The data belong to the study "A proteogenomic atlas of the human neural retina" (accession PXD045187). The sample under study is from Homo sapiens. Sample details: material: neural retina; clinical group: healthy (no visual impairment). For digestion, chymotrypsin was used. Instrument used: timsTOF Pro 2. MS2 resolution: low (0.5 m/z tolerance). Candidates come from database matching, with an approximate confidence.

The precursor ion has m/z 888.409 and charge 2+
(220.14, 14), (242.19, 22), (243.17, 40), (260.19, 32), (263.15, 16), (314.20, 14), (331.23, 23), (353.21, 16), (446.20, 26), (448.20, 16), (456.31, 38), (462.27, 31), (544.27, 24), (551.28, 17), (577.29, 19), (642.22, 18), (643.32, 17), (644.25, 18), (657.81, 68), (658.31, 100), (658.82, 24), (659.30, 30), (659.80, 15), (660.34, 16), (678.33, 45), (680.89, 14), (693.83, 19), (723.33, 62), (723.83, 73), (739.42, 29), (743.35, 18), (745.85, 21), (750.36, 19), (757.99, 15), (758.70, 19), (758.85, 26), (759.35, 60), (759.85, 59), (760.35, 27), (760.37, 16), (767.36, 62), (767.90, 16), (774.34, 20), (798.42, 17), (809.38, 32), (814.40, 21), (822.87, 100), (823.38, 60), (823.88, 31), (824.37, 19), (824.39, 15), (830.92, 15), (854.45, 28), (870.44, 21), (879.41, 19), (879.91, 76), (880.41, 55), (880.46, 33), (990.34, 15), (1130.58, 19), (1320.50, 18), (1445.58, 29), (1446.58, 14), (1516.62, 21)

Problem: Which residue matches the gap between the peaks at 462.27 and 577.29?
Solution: Gap of 115.02 observed, consistent with residue mass 115.03 for aspartate (D).

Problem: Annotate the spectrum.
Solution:
mz,ion
242.19,y(2)-H2O
243.17,y(2)-NH3
260.19,y(2)
314.20,y(3)-NH3
331.23,y(3)
456.31,b(4)
462.27,y(4)
577.29,y(5)
657.81,b(11)(2+)
678.33,y(6)
723.33,b(12)(2+)
739.42,b(6)
758.85,b(13)(2+)
774.34,y(13)(2+)
822.87,b(14)(2+) or y(14)-H2O(2+)
854.45,b(7)
879.41,p-H2O(2+)
1320.50,y(11)
1445.58,b(12)
1446.58,b(12) isotope
1516.62,b(13)

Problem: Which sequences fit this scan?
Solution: LDVKPWDDETDMAQL (prob. 99%)

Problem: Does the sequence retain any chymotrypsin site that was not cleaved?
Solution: 2, C-terminal to L1 and W6.

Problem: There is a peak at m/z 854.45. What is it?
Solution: For m/z 854.45, the assignment is b(7): the first 7 residues (LDVKPWD), charge 1+.

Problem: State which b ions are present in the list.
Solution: b4, b6, b7, b11, b12 and b13.